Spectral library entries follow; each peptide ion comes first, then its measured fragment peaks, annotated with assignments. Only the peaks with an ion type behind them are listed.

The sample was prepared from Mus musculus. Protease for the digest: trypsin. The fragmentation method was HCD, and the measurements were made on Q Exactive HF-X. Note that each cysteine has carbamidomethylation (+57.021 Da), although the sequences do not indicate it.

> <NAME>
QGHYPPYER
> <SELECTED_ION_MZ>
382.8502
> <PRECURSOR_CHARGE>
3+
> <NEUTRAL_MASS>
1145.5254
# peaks
- 102.056	12 [imm(E)]
- 110.072	100 [imm(H)]
- 136.076	70 [imm(Y)]
- 175.120	55 [y1+]
- 304.162	32 [y2+]
- 305.136	18 [b3-H2O+]
- 306.120	42 [b3-NH3+]
- 323.147	15 [b3+]
- 331.169	21 [y5++]
- 467.224	41 [y3+]
- 469.181	38 [b4-NH3+]
- 486.209	10 [b4+]
- 547.244	11 [y4-NH3+]
- 564.279	78 [y4+]
- 566.233	13 [b5-NH3+]
- 661.328	38 [y5+]
Assignment confidence: 0.99

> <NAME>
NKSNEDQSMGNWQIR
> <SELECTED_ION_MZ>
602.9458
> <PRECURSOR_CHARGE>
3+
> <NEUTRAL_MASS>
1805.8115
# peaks
- 101.071	9 [imm(Q)]
- 104.053	29 [imm(M)]
- 159.092	13 [imm(W)]
- 175.119	22 [y1+]
- 202.083	4 [int SN]
- 226.119	16 [b2-NH3+]
- 243.146	11 [b2+]
- 244.093	6 [int NE]
- 288.203	14 [y2+]
- 331.125	4 [int SNE]
- 344.649	7 [b6++]
- 416.262	20 [y3+]
- 443.189	7 [b8-H2O++]
- 443.684	8 [b8-NH3++]
- 444.220	5 [b4+]
- 446.153	4 [int SNED]
- 452.194	7 [b8++]
- 573.262	10 [b5+]
- 688.286	16 [b6+]
- 716.384	19 [y5+]
- 756.382	12 [y6-NH3+]
- 773.406	100 [y6+]
- 799.328	4 [b7-NH3+]
- 816.348	8 [b7+]
- 885.366	12 [b8-H2O+]
- 887.414	5 [y7-NH3+]
- 903.381	17 [b8+]
- 904.446	31 [y7+]
- 991.477	29 [y8+]
Assignment confidence: 0.99